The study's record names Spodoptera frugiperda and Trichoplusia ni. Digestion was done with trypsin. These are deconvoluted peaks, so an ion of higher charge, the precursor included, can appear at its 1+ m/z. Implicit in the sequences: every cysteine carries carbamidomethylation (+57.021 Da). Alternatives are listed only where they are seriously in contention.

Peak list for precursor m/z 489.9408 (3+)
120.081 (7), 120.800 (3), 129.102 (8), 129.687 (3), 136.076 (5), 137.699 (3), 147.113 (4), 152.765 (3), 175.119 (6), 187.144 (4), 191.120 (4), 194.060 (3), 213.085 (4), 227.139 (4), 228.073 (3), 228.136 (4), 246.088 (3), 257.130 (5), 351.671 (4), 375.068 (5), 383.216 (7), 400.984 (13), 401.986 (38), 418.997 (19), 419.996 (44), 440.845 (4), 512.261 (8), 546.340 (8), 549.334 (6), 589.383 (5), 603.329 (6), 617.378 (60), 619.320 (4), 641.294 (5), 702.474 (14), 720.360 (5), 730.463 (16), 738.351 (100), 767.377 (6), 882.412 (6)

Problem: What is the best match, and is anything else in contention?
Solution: RIYIALPEEHAR
Posterior probability: 99%

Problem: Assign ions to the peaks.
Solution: 738.351 -> y6+, 617.378 -> b5+, 730.463 -> b6+, 512.261 -> y4+, 546.340 -> b4+, 383.216 -> y3+, 175.119 -> y1+, 589.383 -> a5+, 136.076 -> imm Y, 641.294 -> y5+

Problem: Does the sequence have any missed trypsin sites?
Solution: 1 missed: after R1.

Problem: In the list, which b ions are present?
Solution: b4, b5 and b6.